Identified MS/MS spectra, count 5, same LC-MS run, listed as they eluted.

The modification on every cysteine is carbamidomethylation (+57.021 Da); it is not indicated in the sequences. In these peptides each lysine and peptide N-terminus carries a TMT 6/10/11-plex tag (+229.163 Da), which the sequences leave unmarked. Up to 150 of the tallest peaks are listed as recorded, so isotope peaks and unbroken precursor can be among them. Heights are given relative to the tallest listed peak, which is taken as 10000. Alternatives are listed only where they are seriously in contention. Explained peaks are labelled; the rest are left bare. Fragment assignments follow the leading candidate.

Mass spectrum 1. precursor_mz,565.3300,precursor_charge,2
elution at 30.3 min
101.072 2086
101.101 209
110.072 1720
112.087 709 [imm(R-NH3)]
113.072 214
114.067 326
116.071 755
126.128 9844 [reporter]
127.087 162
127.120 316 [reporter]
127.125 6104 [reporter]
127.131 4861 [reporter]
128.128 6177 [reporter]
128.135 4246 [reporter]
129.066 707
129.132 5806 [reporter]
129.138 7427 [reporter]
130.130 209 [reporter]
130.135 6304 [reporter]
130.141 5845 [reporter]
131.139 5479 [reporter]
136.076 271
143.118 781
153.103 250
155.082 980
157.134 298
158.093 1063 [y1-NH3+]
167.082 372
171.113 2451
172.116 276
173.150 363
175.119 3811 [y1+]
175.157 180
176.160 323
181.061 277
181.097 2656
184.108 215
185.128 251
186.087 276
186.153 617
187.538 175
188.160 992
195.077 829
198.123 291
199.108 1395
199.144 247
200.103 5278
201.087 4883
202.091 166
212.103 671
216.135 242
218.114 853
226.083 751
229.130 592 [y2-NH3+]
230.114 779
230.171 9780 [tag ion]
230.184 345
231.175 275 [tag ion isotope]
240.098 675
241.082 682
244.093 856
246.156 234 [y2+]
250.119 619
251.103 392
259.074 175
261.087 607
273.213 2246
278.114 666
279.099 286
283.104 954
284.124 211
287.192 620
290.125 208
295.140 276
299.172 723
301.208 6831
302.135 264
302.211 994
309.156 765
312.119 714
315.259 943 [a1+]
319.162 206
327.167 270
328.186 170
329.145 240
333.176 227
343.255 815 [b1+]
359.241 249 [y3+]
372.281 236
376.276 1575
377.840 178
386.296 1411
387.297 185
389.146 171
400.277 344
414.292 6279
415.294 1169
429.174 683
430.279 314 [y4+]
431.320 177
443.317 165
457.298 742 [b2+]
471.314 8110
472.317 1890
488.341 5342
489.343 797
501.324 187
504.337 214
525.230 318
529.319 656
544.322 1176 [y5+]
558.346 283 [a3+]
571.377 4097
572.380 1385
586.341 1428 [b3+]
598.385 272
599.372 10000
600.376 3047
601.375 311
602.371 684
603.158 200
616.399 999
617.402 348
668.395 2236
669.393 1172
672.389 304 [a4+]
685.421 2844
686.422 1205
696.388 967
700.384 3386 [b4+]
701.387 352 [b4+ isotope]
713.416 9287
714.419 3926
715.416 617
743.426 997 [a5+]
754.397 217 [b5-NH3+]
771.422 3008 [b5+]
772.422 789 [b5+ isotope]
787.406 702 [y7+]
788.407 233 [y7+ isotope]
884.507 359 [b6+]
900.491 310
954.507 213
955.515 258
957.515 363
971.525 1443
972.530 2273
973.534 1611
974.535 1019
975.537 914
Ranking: {"LNENAIAR": "90%"}
Mass error: +0.0 ppm | Intensity explained: 41% | Organism: Mus musculus

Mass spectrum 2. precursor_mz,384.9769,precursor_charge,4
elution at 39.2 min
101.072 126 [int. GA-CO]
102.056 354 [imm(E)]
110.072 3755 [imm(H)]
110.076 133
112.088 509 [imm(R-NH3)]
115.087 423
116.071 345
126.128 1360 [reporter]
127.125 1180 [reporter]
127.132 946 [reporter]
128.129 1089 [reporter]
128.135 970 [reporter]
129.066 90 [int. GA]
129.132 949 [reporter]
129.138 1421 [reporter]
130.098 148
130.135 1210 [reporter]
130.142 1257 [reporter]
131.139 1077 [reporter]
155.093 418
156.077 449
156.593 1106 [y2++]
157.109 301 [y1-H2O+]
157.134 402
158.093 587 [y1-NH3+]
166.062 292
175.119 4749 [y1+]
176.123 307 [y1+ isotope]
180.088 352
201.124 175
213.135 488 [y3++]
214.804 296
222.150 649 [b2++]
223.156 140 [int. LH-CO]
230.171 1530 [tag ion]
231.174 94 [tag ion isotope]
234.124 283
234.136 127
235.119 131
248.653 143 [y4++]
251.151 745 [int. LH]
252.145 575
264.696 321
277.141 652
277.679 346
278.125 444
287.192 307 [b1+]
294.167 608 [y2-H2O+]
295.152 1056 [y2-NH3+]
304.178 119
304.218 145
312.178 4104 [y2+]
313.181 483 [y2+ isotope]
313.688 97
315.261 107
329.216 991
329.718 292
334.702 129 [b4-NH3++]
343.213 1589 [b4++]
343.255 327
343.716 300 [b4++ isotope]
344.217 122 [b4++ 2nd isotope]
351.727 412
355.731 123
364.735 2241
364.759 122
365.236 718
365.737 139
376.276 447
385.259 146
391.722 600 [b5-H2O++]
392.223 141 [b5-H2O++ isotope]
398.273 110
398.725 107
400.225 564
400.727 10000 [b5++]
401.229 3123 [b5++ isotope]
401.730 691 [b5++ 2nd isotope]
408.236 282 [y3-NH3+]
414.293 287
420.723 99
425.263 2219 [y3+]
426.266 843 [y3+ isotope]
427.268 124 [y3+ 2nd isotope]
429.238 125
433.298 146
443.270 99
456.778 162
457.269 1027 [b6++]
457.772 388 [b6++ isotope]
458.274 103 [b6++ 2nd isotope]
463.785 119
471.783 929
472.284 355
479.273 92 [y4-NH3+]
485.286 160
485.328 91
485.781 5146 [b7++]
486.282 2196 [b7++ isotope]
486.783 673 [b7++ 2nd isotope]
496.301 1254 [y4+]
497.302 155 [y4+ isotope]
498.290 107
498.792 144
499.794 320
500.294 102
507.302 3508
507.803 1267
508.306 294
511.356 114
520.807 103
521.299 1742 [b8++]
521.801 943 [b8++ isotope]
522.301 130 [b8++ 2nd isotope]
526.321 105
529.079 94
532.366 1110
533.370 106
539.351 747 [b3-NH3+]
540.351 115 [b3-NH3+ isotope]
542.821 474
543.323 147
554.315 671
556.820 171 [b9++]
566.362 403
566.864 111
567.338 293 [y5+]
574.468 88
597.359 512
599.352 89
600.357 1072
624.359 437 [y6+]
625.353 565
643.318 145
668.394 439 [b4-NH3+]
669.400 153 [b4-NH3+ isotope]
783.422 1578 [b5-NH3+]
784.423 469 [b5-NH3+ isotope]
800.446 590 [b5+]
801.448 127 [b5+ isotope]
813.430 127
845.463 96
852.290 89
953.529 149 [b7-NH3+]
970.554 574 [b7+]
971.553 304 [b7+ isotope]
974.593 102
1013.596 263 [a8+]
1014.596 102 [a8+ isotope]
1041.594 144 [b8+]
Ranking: {"GRLEDLGAALHR": "99%"}
Mass error: +3.2 ppm | Intensity explained: 73% | Organism: Mus musculus

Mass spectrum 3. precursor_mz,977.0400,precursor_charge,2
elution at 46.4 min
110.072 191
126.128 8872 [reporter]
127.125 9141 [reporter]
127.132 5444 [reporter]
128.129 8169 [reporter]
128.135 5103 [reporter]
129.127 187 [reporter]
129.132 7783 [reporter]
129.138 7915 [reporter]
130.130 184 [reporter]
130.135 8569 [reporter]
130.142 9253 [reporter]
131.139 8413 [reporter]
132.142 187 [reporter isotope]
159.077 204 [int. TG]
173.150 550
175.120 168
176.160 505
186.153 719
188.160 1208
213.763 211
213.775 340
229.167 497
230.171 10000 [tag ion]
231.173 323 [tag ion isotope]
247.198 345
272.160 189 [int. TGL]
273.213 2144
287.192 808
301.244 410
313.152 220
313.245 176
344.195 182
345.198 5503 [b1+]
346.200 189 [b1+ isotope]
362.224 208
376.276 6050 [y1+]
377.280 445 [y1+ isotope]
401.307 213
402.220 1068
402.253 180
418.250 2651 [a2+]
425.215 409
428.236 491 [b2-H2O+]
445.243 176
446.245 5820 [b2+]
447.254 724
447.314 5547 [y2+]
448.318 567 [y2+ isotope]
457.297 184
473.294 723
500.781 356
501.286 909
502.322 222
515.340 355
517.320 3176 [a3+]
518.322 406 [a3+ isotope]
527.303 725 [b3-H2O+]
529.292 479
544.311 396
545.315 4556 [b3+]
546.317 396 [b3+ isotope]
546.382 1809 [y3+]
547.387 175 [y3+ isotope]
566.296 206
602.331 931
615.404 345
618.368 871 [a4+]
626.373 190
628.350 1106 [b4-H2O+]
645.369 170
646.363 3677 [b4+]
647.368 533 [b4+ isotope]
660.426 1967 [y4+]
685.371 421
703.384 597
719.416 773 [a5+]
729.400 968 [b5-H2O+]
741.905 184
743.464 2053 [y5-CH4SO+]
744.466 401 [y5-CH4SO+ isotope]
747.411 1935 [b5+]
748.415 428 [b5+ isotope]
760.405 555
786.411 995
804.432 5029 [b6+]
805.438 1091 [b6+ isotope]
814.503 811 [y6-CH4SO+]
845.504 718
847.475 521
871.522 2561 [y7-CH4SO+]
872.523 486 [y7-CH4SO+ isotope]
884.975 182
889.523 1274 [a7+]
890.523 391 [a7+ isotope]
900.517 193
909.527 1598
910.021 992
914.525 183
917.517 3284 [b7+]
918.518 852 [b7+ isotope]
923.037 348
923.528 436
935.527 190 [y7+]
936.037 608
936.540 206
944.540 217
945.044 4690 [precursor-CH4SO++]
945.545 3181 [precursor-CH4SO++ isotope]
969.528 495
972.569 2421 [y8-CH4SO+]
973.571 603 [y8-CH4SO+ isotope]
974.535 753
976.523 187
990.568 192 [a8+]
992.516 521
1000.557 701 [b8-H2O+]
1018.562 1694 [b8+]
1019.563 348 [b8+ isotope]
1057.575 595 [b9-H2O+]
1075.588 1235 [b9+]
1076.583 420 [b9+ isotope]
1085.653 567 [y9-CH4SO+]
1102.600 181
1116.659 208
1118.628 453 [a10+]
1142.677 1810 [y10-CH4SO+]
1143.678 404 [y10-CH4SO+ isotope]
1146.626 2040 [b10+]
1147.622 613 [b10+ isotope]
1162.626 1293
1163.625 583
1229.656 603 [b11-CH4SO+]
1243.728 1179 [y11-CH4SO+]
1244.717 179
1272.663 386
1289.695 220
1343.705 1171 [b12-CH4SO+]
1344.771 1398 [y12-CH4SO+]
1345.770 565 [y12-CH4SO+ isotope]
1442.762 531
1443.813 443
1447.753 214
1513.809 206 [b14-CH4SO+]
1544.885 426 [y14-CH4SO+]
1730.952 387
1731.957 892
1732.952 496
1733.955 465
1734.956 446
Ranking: {"DTVTTGLTGAM[Oxidation]NVAK": "99%"}
Mass error: +0.0 ppm | Intensity explained: 84% | Organism: Mus musculus

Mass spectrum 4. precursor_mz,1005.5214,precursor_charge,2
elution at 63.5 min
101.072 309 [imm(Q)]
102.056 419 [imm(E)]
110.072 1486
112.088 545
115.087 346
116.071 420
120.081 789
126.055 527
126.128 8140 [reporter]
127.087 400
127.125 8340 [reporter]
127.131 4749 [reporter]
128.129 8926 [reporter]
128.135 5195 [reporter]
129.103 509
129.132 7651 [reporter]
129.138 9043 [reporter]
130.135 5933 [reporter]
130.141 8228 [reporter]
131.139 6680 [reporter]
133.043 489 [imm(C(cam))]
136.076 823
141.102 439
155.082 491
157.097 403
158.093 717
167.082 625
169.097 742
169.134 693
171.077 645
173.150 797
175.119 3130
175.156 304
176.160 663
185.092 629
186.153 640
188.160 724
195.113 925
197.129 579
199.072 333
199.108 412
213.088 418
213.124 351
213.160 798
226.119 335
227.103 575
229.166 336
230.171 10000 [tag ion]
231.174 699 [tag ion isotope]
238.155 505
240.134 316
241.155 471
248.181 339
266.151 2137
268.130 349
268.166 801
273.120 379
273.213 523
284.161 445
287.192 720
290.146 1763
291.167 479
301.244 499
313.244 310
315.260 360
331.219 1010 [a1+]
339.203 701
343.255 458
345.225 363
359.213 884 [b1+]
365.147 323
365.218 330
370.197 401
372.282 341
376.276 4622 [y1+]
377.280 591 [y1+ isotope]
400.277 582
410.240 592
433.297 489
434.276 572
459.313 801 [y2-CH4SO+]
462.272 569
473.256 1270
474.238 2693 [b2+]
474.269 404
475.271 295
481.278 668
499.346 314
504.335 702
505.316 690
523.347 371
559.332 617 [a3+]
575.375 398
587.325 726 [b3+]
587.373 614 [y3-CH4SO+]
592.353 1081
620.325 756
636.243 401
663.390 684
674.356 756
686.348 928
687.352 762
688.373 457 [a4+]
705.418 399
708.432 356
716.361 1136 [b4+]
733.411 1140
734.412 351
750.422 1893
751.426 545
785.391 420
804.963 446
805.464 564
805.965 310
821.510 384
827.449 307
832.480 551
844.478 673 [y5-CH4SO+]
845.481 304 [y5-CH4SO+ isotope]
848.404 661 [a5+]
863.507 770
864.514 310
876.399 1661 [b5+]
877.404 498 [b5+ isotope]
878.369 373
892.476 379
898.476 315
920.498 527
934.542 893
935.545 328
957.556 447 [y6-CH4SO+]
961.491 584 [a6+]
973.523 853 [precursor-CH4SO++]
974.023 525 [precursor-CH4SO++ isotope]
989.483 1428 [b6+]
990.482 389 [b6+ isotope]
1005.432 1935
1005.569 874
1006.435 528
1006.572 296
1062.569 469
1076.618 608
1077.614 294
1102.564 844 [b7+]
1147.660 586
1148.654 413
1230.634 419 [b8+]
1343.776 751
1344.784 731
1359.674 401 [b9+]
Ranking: {"EDLECLIQEQM[Oxidation]K": "98%"}
Mass error: +3.4 ppm | Intensity explained: 61% | Organism: Mus musculus

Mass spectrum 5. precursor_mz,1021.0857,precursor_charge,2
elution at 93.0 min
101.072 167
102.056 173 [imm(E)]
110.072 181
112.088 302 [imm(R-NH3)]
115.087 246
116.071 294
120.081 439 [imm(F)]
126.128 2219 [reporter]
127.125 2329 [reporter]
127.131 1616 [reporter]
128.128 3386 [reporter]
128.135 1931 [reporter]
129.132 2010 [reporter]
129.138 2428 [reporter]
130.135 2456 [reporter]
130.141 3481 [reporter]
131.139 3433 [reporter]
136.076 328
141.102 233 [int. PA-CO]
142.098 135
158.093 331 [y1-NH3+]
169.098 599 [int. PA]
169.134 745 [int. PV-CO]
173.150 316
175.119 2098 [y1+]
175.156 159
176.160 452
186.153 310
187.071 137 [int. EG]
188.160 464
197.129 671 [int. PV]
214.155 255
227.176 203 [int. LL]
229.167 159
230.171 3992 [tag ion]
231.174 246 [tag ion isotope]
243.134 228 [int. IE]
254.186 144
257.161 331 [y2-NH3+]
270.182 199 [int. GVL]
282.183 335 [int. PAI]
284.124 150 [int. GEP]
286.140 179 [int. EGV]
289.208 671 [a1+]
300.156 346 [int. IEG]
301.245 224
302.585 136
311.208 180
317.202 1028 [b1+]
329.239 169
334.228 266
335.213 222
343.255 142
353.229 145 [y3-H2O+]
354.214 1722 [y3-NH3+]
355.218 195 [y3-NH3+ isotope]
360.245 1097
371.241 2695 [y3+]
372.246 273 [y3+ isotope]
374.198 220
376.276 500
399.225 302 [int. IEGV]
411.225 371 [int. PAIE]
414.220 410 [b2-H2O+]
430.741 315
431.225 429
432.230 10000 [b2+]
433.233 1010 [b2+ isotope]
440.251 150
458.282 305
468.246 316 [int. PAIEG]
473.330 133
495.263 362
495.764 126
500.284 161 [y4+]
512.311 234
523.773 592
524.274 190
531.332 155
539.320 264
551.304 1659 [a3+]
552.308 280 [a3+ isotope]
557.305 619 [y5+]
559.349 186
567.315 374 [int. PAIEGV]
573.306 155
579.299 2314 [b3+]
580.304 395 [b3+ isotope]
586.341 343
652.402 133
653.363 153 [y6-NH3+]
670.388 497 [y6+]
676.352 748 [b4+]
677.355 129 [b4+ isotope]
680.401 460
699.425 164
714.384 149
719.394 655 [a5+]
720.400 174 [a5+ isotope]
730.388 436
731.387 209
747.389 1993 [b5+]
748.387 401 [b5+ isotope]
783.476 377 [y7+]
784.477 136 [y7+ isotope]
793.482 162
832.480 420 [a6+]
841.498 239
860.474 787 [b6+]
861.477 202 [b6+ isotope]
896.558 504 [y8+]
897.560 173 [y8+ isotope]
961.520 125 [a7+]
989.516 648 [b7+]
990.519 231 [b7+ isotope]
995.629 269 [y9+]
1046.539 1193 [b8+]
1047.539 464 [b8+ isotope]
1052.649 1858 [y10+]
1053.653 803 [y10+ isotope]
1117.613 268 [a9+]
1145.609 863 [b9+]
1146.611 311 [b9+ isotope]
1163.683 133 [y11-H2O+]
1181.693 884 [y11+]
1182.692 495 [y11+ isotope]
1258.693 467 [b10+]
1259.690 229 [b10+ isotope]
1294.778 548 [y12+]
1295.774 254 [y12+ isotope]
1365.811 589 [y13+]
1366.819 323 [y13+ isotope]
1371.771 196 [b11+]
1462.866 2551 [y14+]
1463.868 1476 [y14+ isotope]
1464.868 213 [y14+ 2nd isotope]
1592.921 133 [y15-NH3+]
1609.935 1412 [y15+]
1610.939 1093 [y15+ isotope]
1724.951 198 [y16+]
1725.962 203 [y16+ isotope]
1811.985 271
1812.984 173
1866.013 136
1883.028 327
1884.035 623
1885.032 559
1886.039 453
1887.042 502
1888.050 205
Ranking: {"SDFPAIEGVLLLGEPVR": "99%"}
Mass error: +5.4 ppm | Intensity explained: 85% | Organism: Mus musculus

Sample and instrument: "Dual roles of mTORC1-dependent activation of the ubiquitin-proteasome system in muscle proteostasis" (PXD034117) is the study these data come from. Species: Mus musculus. Experimental condition: material: skeletal muscle. The digest was prepared with trypsin. Measured on Q Exactive HF.